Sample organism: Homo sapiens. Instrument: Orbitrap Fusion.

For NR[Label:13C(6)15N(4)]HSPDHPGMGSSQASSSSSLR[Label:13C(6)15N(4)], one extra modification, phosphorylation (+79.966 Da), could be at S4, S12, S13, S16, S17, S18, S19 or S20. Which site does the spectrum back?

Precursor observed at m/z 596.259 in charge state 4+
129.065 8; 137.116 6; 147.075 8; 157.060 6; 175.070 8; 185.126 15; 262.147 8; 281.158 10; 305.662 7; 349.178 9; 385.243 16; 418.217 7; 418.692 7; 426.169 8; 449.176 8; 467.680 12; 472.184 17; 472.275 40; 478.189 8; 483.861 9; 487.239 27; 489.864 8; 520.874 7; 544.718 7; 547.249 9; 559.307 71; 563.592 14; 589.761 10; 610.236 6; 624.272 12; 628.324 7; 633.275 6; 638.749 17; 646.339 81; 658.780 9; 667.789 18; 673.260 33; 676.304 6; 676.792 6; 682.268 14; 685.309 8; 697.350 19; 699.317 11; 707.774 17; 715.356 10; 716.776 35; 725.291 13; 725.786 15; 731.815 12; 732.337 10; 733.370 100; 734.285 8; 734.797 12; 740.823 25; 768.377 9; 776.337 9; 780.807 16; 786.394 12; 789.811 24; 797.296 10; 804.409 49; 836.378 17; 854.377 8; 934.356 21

Ion evidence (b7²⁺ at 467.680, b11²⁺ at 638.749 and b7 at 934.356) fits S4, not S12. The ions b11²⁺ at 638.749, b5 at 682.268 and b7 at 934.356 fit S4 and not S13. What is seen for y7 at 733.370, b14²⁺ at 789.811 and y8 at 804.409 fits S4 and does not fit S16. The modification is on S4: NR[Label:13C(6)15N(4)]HS[Phospho]PDHPGMGSSQASSSSSLR[Label:13C(6)15N(4)].

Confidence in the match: 99%
Annotation:
  147.075 internal SS-CO
  157.060 internal SS-H2O
  175.070 internal SS
  185.126 y1
  281.158 b2
  385.243 y3
  418.217 b3
  418.692 b7-H3PO4²⁺
  426.169 b11³⁺
  467.680 b7²⁺
  472.275 y4
  487.239 b4-H3PO4
  544.718 b9²⁺
  559.307 y5
  589.761 b11-H3PO4²⁺
  610.236 b10²⁺
  628.324 y6-H2O
  633.275 b12-H3PO4²⁺
  638.749 b11²⁺
  646.339 y6
  673.260 b12-H2O²⁺
  676.304 y14²⁺
  676.792 b13-H3PO4²⁺
  682.268 b5
  699.317 b6-H3PO4
  715.356 y7-H2O
  716.776 b13-H2O²⁺
  725.786 b13²⁺
  733.370 y7
  740.823 b14-H3PO4²⁺
  776.337 b15-H3PO4²⁺
  780.807 b14-H2O²⁺
  786.394 y8-H2O
  789.811 b14²⁺
  797.296 b6
  804.409 y8
  836.378 b7-H3PO4
  934.356 b7